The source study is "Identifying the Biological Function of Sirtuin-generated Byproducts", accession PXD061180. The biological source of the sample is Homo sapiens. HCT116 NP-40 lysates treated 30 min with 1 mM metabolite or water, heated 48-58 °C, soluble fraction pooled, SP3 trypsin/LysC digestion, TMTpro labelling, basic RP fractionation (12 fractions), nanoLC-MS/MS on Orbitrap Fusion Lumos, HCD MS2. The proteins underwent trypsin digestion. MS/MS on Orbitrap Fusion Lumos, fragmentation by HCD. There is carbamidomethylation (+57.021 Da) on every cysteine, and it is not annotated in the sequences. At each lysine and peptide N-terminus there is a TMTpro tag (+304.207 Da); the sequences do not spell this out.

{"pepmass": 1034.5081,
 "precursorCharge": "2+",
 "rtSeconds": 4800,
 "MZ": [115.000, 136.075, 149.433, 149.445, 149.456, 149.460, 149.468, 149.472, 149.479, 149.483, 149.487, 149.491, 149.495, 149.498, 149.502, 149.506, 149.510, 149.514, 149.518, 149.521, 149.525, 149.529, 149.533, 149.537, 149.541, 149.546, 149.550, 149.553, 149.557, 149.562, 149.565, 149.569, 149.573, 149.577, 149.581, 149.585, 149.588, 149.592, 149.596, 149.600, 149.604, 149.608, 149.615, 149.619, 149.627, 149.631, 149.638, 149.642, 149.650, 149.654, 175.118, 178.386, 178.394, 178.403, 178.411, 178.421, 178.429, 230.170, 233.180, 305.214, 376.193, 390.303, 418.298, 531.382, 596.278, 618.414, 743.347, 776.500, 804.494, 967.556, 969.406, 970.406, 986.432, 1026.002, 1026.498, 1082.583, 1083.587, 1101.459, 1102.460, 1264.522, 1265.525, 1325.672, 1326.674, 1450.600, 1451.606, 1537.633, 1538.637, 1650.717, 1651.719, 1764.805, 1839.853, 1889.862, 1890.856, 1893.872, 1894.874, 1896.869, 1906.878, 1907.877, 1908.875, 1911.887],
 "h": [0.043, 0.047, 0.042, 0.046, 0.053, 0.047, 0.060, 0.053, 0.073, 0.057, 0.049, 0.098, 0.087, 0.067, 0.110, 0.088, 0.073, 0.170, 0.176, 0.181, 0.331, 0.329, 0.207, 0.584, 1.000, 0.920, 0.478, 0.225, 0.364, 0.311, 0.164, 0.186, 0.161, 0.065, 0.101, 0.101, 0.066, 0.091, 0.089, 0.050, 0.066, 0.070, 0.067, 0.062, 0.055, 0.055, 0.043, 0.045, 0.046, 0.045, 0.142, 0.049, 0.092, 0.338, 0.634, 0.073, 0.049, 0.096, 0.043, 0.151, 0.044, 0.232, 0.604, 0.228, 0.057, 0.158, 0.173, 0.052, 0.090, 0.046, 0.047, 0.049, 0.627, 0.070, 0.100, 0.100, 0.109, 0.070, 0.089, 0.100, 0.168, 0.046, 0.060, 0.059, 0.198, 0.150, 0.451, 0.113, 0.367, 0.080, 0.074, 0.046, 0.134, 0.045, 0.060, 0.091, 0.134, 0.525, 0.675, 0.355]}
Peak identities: y1 = 175.118 | y3 = 376.193 | y5 = 596.278 | y6 = 743.347 | y8 = 986.432 | y9 = 1101.459 | y10 = 1264.522 | y11 = 1450.600 | y12 = 1537.633 | y13 = 1650.717 | b1 = 418.298 | b2 = 531.382 | b3 = 618.414 | b4 = 804.494 | b5 = 967.556 | b6 = 1082.583 | b8 = 1325.672 | y8-NH3 = 969.406 | a1 = 390.303 | a4 = 776.500 | parent-NH3^2 = 1026.002 | immonium Y = 136.075 | whole tag = 305.214 | y8-NH3 M+1 = 970.406 | parent-NH3^2 M+1 = 1026.498 | b6 M+1 = 1083.587 | y9 M+1 = 1102.460 | b8 M+1 = 1326.674
Proposed peptide: LISWYDNEFGYSNR, very high
PTMs: only the fixed ones | Calculated mass: 2067.0022 Da | Mass error: -0.3 ppm | Intensity explained: 23% | Species: Homo sapiens